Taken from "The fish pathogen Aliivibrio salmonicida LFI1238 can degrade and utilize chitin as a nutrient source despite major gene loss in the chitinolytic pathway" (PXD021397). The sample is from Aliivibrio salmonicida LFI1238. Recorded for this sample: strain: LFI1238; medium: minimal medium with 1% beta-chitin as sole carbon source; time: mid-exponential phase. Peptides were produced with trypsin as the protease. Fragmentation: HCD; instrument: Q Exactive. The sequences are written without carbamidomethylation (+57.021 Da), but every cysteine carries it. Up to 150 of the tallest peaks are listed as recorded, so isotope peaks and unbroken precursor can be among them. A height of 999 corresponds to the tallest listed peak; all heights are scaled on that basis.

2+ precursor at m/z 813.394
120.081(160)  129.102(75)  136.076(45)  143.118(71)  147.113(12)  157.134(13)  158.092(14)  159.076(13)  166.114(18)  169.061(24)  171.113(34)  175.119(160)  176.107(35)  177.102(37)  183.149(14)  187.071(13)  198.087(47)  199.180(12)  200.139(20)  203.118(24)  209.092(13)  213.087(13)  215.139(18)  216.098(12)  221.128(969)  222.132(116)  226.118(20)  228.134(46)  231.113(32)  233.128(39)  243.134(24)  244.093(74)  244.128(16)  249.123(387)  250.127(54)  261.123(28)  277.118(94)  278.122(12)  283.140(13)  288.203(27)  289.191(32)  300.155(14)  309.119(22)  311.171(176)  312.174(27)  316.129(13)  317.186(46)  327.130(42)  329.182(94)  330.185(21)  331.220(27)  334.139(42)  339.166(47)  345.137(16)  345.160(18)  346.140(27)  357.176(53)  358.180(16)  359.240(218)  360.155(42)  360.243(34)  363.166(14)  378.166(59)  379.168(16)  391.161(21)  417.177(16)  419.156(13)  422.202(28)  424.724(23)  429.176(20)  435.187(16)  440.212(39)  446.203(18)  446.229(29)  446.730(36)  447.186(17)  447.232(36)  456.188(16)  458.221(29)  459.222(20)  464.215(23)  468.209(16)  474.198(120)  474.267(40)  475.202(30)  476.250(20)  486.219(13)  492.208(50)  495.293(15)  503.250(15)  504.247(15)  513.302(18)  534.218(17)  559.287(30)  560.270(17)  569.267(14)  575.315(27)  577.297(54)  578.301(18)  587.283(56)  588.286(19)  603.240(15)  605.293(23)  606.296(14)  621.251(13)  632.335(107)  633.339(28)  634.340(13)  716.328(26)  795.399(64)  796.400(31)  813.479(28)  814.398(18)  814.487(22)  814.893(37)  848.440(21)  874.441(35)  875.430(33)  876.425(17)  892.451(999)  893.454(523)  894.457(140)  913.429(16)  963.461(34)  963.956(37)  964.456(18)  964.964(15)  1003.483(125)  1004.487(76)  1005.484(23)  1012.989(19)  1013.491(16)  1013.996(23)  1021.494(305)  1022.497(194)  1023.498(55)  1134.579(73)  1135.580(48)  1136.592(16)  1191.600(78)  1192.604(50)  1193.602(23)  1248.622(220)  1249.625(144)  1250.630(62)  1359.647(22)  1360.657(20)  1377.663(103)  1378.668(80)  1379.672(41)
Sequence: TFEGGIEPYGTDALR
Conf.: almost certain, 99%
PTMs: none; Molecular formula: C72H108N18O25; Calculated monoisotopic mass: 1624.7733 Da; Share of listed intensity explained: 81%; Backbone bonds with an ion: 13 of 14; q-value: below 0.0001; From protein: Valine--tRNA ligase (valS, B6EMT0); Protein positions: 601-615; Protein's organism: Aliivibrio salmonicida; Observed mass: 1624.773 Da
What each peak is: 120.081 imm(F); 136.076 imm(Y); 143.118 int GI-CO; 158.092 y1-NH3; 159.076 int GT; 169.061 int EG-H2O; 171.113 int GI; 175.119 y1; 187.071 int EG; 215.139 int IE-CO; 221.128 a2; 222.132 a2 iso1; 228.134 int GGI; 231.113 b2-H2O; 233.128 int PY-CO; 243.134 int IE; 244.093 int EGG; 249.123 b2; 250.127 b2 iso1; 261.123 int PY; 277.118 int FE; 278.122 int FE iso1; 288.203 y2; 300.155 int GIE; 316.129 int FEG-H2O; 334.139 int FEG; 357.176 int EGGI; 358.180 int EGGI iso1; 359.240 y3; 360.155 b3-H2O; 360.243 y3 iso1; 378.166 b3; 379.168 b3 iso1; 391.161 int FEGG; 417.177 b4-H2O; 435.187 b4; 446.730 y8^2; 447.186 int EPYG; 447.232 y8^2 iso1; 464.215 a5; 474.198 b5-H2O; 474.267 y4; 475.202 b5-H2O iso1; 492.208 b5; 503.250 int IEPY; 534.218 int PYGTD; 575.315 y5; 577.297 a6; 578.301 a6 iso1; 587.283 b6-H2O; 588.286 b6-H2O iso1; 605.293 b6; 606.296 b6 iso1; 632.335 y6; 633.339 y6 iso1; 634.340 y6 iso2; 716.328 b7-H2O; 795.399 y7; 796.400 y7 iso1; 874.441 y8-H2O; 875.430 y8-NH3; 876.425 y8-NH3 iso1; 892.451 y8; 893.454 y8 iso1; 894.457 y8 iso2; 1003.483 y9-H2O; 1004.487 y9-H2O iso1; 1005.484 y9-H2O iso2; 1021.494 y9; 1022.497 y9 iso1; 1023.498 y9 iso2; 1134.579 y10; 1135.580 y10 iso1; 1136.592 y10 iso2; 1191.600 y11; 1192.604 y11 iso1; 1193.602 y11 iso2; 1248.622 y12; 1249.625 y12 iso1; 1250.630 y12 iso2; 1359.647 y13-H2O; 1360.657 y13-H2O iso1; 1377.663 y13; 1378.668 y13 iso1; 1379.672 y13 iso2